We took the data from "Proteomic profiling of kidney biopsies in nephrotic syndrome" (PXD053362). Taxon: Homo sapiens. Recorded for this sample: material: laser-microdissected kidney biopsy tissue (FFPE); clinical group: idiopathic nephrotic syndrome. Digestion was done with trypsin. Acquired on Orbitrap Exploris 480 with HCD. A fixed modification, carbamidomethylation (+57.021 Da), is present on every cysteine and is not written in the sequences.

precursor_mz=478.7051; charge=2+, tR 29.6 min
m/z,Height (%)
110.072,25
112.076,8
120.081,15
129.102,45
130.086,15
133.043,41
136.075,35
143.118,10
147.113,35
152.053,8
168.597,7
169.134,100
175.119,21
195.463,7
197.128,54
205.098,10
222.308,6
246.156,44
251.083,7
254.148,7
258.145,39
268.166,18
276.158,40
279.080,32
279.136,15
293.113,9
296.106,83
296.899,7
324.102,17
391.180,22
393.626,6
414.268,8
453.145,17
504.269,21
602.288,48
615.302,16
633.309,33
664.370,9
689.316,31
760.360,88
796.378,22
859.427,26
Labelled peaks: y1 at 147.113 | y2 at 276.158 | y3 at 391.180 | y4 at 504.269 | y5 at 633.309 | y6 at 796.378 | b2 at 324.102 | b3 at 453.145 | y1-H2O at 129.102 | y1-NH3 at 130.086 | y2-H2O at 258.145 | y5-H2O at 615.302 | a1 at 133.043 | a2 at 296.106 | immonium Y at 136.075
Match: CYELDEK
Conf.: 99%
Modified residues: only the fixed ones; Molecular formula: C40H61N9O16S; Mass error: -0.1 ppm; Share of listed intensity explained: 43%; Bond coverage: 6 of 6; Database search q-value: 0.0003; From protein: Vitronectin (VTN, P04004); Protein's organism: Homo sapiens; Observed mass: 955.396 Da; Order not fixed by the main ion series: none